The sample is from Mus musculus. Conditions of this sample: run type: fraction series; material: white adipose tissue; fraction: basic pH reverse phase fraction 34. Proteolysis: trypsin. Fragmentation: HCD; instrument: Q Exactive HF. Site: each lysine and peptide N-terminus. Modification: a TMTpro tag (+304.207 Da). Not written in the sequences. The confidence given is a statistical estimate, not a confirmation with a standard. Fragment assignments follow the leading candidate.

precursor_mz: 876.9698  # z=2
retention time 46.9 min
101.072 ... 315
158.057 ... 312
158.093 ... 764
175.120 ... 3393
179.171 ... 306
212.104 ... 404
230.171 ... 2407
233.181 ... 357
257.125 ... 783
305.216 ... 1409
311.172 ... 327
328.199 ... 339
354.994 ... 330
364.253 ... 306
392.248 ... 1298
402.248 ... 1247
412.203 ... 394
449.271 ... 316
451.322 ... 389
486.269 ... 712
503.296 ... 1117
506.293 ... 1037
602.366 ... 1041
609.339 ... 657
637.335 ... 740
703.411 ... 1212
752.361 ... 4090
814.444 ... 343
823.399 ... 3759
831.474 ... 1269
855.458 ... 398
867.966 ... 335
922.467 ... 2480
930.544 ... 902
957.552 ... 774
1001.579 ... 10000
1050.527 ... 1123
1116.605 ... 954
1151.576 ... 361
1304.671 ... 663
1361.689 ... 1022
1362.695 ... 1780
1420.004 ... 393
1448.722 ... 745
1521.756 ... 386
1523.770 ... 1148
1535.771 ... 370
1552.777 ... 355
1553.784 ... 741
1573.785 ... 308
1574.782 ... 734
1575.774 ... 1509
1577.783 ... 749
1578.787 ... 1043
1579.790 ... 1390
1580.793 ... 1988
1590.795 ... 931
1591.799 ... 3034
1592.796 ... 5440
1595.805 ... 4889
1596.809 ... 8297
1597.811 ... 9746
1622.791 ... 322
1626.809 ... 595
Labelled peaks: [(175.120, "y1"), (402.248, "y4"), (503.296, "y5"), (602.366, "y6"), (703.411, "y7"), (831.474, "y8"), (930.544, "y9"), (1001.579, "y10"), (1116.605, "y11"), (1304.671, "y13"), (1361.689, "y14"), (392.248, "b1"), (449.271, "b2"), (506.293, "b3"), (637.335, "b4"), (752.361, "b5"), (823.399, "b6"), (922.467, "b7"), (1050.527, "b8"), (1151.576, "b9"), (158.093, "y1-NH3"), (328.199, "y3-NH3"), (486.269, "y5-NH3"), (814.444, "y8-NH3"), (364.253, "a1"), (609.339, "a4"), (867.966, "precursor-H2O++"), (101.072, "Q immonium"), (305.216, "tag ion")]
Best candidate: SGGMDAVQTVTGGLR [confident, 99%]
PTMs: only the fixed ones | Formula: C66[13C]7H126N20[15N]2O25S | Calculated mass: 1751.9161 Da | Precursor error: +5.1 ppm | Share of listed intensity explained: 44% | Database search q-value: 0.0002 | Taxon: Mus musculus | Order not shown by the fragments: G12-L14